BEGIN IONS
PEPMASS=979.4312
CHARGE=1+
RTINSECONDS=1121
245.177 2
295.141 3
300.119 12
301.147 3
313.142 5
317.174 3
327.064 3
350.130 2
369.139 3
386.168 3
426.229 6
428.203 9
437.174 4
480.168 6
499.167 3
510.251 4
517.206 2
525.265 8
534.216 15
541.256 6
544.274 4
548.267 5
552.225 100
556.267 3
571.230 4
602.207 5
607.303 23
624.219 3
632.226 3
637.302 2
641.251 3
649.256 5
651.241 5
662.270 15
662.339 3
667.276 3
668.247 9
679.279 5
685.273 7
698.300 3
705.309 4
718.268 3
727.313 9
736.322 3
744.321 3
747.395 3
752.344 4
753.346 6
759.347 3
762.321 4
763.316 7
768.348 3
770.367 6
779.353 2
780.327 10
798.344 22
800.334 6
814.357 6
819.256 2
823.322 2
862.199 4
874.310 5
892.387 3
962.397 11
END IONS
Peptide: AEVQPSDSF [0.99]
Elemental formula: C42H62N10O17; Error: -5.6 ppm; Explained intensity: 45%; Cleavages seen: 5 of 8; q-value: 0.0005; Source protein: NFX1-type zinc finger-containing protein 1 (ZNFX1, Q9P2E3); Protein positions: 495-503; Taxon: Homo sapiens; Order taken from the database: A1-E2, V3-Q4, S6-D7
Fragment ions: 552.225 -> y5, 779.353 -> y7 +VQ, 428.203 -> b4, 525.265 -> b5 +P, 727.313 -> b7 +SD, 814.357 -> b8 +S, 350.130 -> y3-H2O, 437.174 -> y4-H2O, 534.216 -> y5-H2O, 662.270 -> y6-H2O, 762.321 -> y7-NH3, 962.397 -> prec-NH3, 300.119 -> PSD internal

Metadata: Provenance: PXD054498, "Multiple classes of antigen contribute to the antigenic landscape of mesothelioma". The origin of the sample is Homo sapiens. Conditions of this sample: material: pleural effusion cells; clinical group: epithelioid malignant pleural mesothelioma; extract: HLA class I peptides (W6/32 immunoprecipitation). Which protease was used? None; the peptides were measured undigested. The measurements were made on Bruker Daltonics timsTOF series.